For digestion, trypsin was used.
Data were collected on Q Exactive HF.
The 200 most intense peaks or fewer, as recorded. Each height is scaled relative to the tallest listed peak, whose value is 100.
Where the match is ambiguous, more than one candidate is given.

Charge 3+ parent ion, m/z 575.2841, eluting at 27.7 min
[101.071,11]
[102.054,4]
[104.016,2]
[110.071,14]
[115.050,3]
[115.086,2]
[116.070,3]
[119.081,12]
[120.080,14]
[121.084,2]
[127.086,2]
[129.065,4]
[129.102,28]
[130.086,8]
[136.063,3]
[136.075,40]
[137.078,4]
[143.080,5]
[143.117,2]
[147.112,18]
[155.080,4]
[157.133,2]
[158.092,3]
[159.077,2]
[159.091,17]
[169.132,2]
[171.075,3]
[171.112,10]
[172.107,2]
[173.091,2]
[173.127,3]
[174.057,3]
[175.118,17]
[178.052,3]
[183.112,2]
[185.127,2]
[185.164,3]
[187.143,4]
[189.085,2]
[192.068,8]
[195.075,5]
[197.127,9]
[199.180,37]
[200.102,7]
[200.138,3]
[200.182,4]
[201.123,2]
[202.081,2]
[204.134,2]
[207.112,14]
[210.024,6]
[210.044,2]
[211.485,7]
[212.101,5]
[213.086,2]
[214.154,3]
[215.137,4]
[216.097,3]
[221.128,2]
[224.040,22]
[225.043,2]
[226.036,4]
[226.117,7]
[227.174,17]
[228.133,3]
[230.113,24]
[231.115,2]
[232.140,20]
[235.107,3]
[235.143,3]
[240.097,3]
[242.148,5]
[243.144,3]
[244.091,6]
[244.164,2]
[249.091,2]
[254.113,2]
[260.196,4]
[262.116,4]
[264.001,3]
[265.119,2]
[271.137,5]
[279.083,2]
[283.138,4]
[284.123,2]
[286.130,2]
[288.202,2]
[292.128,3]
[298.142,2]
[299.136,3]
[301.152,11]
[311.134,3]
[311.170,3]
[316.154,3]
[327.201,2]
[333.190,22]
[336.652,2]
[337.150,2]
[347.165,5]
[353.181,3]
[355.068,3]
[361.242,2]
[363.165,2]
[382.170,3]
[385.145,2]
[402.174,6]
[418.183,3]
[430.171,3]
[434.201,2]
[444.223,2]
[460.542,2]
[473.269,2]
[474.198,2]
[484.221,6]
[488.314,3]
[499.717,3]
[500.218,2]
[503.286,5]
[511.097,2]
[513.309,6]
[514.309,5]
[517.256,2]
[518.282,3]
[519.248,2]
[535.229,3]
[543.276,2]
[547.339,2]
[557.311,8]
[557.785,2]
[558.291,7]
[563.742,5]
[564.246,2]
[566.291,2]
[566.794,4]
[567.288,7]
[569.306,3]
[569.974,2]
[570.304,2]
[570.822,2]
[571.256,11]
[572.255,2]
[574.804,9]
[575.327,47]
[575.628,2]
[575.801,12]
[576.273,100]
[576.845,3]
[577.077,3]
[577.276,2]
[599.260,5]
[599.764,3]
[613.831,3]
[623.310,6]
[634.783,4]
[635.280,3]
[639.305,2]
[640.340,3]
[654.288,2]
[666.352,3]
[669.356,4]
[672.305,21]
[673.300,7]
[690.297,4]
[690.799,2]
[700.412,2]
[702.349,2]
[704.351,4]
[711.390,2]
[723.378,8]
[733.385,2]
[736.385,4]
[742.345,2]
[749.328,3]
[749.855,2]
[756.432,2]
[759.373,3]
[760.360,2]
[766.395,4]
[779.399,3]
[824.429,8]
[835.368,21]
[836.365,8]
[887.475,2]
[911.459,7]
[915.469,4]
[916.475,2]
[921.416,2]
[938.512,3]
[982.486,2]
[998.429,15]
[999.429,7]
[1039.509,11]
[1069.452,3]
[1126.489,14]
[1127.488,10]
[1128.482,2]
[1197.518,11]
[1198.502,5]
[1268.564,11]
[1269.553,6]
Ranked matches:
  IITQAAGAYYTSHDGR, probability 99%
Precursor mass error: -1.2 ppm
Bonds covered: 13 of 15
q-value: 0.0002
Peak assignments: 175.118 = y1 +R, 232.140 = y2 +G, 347.165 = y3 +D, 484.221 = y4 +H, 571.256 = y5 +S, 286.130 = y5++, 672.305 = y6 +T, 336.652 = y6++, 835.368 = y7 +Y, 418.183 = y7++, 998.429 = y8 +Y, 499.717 = y8++, 1069.452 = y9 +A, 535.229 = y9++, 1126.489 = y10 +G, 563.742 = y10++, 1197.518 = y11 +A, 599.260 = y11++, 1268.564 = y12 +A, 634.783 = y12++, 749.328 = y14++ +TQ, 227.174 = b2 +II, 158.092 = y1-NH3, 654.288 = y6-H2O, 690.297 = y13-NH3++, 199.180 = a2, 200.102 = int(AAG), 271.137 = int(QAA), 283.138 = int(TQA-H2O), 292.128 = int(GAY), 301.152 = int(TQA), 363.165 = int(AGAY), 101.071 = Q immonium, 110.071 = H immonium, 136.075 = Y immonium, 137.078 = Y immonium isotope, 200.182 = a2 isotope, 500.218 = y8++ isotope, 564.246 = y10++ isotope, 572.255 = y5 isotope, 599.764 = y11++ isotope, 635.280 = y12++ isotope, 690.799 = y13-NH3++ isotope, 836.365 = y7 isotope, 999.429 = y8 isotope, 1127.488 = y10 isotope